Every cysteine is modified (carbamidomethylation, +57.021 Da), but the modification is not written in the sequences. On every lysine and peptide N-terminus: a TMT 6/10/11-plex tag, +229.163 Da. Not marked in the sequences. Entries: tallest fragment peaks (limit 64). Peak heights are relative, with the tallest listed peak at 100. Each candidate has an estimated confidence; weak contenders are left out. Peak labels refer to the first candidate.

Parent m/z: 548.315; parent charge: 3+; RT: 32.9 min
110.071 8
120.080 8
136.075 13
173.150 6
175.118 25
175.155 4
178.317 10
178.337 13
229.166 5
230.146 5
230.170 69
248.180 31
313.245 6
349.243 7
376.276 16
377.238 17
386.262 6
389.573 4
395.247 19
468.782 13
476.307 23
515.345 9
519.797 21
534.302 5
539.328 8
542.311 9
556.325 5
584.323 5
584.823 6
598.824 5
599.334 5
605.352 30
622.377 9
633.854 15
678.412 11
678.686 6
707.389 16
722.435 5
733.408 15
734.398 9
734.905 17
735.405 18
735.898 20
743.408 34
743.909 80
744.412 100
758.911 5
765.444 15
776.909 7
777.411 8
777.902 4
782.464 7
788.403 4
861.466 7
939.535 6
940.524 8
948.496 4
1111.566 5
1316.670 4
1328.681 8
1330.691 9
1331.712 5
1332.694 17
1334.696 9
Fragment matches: 120.080 is imm. F; 136.075 is imm. Y; 175.118 is y1; 230.170 is whole tag; 349.243 is a1; 377.238 is b1; 476.307 is b2; 515.345 is y2-NH3; 519.797 is y6(2+); 542.311 is p-H2O(3+); 584.323 is y7(2+); 584.823 is y7(2+)+i; 605.352 is b3; 633.854 is y8(2+); 678.412 is y3-NH3; 733.408 is b4; 734.905 is b8(2+); 735.405 is b8(2+)+i; 765.444 is y4-NH3; 782.464 is y4; 861.466 is b5; 948.496 is b6; 1111.566 is b7
Call: FVEQQSYKR (0.99)
Molecular formula: C69[13C]8H121N17[15N]2O20
Calculated mass: 1641.9244 Da
Share of listed intensity explained: 40%
Bonds covered: 8 of 8
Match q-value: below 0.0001
Source protein: Protein SCAF11 (SCAF11, Q99590)
Organism: Homo sapiens
Neutral mass: 1641.923 Da

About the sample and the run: The biological material was derived from Homo sapiens. Sample details: material: cultured cells. Proteins were subjected to digestion with trypsin. MS2 spectra: HCD, acquired on Orbitrap Fusion Lumos.